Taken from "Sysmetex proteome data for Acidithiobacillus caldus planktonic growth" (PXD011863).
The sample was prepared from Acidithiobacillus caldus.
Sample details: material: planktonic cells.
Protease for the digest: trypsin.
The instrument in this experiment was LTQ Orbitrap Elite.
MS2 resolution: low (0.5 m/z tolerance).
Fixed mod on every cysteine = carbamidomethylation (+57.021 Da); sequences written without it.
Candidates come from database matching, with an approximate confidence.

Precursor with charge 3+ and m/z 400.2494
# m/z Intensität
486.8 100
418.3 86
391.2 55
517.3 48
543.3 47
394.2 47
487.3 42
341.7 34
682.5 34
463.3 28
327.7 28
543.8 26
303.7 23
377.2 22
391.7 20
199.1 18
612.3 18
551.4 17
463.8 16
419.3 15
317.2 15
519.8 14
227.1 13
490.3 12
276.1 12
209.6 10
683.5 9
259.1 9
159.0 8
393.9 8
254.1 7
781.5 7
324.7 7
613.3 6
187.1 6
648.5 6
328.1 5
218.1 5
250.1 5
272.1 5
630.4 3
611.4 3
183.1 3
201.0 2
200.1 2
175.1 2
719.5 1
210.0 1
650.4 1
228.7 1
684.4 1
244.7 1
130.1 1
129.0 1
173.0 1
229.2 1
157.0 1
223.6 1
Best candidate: LLRPAMVTVAK
Probability correct: 99%
Modified residues: none
Formula: C54H99N15O13S
Monoisotopic mass: 1197.7267 Da
Precursor mass error: -0.3 ppm
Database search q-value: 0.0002
Source protein: Protein GrpE (grpE, A0A1E7YX74)
Residues: 165-175
Measured neutral mass: 1197.726 Da
Peak annotations: 218.1 y2+, 317.2 y3+, 159.0 y3++, 418.3 y4+, 209.6 y4++, 517.3 y5+, 259.1 y5++, 648.5 y6+, 324.7 y6++, 486.8 y9++, 543.3 y10++, 227.1 b2+, 551.4 b5+, 276.1 b5++, 682.5 b6+, 341.7 b6++, 781.5 b7+, 391.2 b7++, 250.1 y5-H2O++, 630.4 y6-H2O+, 463.3 b4-NH3+, 199.1 a2+, 394.2 precursor-H2O+++, 419.3 y4+ 13C, 683.5 b6+ 13C